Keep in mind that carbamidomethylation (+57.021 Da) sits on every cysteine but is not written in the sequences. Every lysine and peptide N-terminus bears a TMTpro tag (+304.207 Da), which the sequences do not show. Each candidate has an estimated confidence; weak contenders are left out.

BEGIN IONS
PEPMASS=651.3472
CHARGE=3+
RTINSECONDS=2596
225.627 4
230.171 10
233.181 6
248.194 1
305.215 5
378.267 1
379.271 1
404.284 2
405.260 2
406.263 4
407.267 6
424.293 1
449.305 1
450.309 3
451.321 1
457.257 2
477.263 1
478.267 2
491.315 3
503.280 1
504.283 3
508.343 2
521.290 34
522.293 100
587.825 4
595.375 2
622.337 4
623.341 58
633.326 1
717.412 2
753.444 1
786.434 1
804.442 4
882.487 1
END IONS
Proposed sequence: VSPESHEEGTSGK (strong, 90%)
Modified residues: only the fixed ones
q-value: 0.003
Protein: Lysophosphatidylcholine acyltransferase 2 (Lpcat2, P0C1Q3)
Neutral mass: 1951.020 Da
Peak assignments: 305.22 [whole tag]; 404.28 [b1]; 451.32 [y1]; 491.32 [b2]; 508.34 [y2]; 595.38 [y3]; 717.41 [b4]; 753.44 [y5]; 786.43 [b5-H2O]; 804.44 [b5]; 882.49 [y6]

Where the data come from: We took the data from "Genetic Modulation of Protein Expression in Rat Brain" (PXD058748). The biological material was derived from Rattus norvegicus. Conditions of this sample: material: whole brain. The peptides result from digestion with trypsin. Acquisition: HCD on Orbitrap Fusion.